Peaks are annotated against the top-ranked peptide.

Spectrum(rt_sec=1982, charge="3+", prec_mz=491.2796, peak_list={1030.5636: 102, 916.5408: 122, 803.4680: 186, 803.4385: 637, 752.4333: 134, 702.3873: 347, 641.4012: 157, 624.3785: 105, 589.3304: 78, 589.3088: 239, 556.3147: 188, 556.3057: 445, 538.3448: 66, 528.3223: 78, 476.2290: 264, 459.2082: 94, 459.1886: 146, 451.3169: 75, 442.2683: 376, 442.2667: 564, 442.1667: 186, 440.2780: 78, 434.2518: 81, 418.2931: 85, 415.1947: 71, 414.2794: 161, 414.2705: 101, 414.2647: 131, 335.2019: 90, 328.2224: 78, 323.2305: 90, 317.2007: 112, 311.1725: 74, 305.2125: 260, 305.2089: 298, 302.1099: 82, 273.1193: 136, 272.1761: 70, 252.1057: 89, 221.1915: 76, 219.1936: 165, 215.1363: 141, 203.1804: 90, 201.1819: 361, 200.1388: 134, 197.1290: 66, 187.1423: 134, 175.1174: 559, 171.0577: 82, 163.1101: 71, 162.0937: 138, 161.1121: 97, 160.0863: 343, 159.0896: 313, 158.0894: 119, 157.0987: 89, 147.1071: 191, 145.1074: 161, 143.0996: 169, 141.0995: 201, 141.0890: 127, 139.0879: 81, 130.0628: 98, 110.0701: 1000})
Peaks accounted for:
* 175.1174 = y1
* 476.2290 = y3
* 589.3088 = y4
* 702.3873 = y5
* 803.4385 = y6
* 916.5408 = y7
* 1030.5636 = y8
* 442.2683 = b1
* 556.3147 = b2
* 335.2019 = b3 2+
* 158.0894 = y1-NH3
* 273.1193 = y2-NH3
* 752.4333 = b4-H2O
* 414.2794 = a1
* 528.3223 = a2
* 641.4012 = a3
* 187.1423 = int(IT-CO)
* 197.1290 = int(IT-H2O)
* 215.1363 = int(IT)
* 302.1099 = int(WD)
* 328.2224 = int(ITL)
* 415.1947 = int(LWD)
* 442.2667 = int(NITL)
* 110.0701 = Imm-H
* 159.0896 = Imm-W
* 305.2125 = tag ion
Best match: (+304.21)-HNITLLWDR [0.99]
Precursor error: -5.4 ppm
Matched intensity: 55%
Bonds covered: 7 of 8
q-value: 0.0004
Protein: Mitochondrial disaggregase (Clpb, Q60649)
Precursor neutral mass: 1470.817 Da
Residues whose order the peaks leave open: W7-D8

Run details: Organism: Mus musculus. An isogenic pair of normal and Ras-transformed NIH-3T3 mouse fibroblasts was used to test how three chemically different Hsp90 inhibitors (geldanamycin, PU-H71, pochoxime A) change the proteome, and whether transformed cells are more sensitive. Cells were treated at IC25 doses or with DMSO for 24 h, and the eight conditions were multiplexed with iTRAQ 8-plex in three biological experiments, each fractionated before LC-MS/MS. Conditions of this sample: material: cultured fibroblast cells; time: 24 h treatment; medium: DMEM with 10% fetal bovine serum; mixed in run: normal NIH-3T3 and Ras-transformed NIH-3T3 cells treated with vehicle (DMSO), geldanamycin, PU-H71 or pochoxime A. The digest was prepared with trypsin. Analysis was carried out on TripleTOF 5600.